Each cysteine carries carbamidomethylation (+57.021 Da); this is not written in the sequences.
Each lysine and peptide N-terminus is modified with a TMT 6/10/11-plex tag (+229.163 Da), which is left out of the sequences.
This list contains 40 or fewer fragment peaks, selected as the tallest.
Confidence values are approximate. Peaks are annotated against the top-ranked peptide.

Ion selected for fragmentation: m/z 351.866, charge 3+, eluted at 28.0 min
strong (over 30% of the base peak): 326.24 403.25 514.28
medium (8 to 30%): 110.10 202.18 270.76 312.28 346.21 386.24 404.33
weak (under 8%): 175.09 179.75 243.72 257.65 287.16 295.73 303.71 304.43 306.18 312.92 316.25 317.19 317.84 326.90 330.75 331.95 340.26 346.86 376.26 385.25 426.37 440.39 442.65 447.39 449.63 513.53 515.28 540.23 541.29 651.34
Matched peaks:
m/z 110.10: Imm-H
m/z 175.09: y1
m/z 202.18: y3^2
m/z 270.76: y4^2
m/z 306.18: y2
m/z 326.24: b4^2
m/z 346.21: precursor-H2O^3
m/z 385.25: y3-H2O
m/z 386.24: b2
m/z 403.25: y3
m/z 404.33: y3 M+1
m/z 514.28: b3
m/z 515.28: b3 M+1
m/z 540.23: y4
m/z 541.29: y4 M+1
m/z 651.34: b4
Call: GVQHPMR, probability 99%
Theoretical neutral mass: 1052.5752 Da; Explained intensity: 81%; Bonds covered: 5 of 6; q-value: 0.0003; Protein: Vacuolar protein sorting-associated protein 35 (PAPYR_12477, A0ABQ8U1U7); Residues: 153-159; Taxon: Paratrimastix pyriformis

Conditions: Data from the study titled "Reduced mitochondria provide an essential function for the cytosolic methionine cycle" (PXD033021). The origin of the sample is Paratrimastix pyriformis. Experimental condition: material: cells; tmt channels: differential centrifugation subcellular fractions (LOPIT). Peptides were produced with trypsin as the protease. The instrument was Orbitrap Fusion, and the fragmentation method was CID. Fragment tolerance: 0.5 m/z.